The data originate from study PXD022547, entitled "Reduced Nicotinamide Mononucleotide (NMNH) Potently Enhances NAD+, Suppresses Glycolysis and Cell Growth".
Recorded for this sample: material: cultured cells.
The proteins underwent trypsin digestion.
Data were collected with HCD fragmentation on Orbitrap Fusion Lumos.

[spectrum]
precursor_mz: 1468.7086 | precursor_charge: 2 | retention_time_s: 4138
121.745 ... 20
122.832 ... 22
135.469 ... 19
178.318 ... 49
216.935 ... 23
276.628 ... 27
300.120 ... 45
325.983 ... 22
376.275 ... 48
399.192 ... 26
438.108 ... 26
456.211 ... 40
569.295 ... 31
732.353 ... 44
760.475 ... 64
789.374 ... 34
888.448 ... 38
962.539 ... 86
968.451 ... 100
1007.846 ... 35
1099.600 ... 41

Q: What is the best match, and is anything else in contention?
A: SPDVGLYGVIPEC[Carbamidomethyl]GETYHSDLAEAK[TMT6plex]
Estimated probability: 0.99
Also possible: none found

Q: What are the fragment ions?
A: y15++ (968.451); y7 (962.539); y5 (760.475); y1 (376.275); b3 (300.120); b7 (732.353); y8 (1099.600); b5 (456.211); b9 (888.448); b8 (789.374); b6 (569.295); b4 (399.192)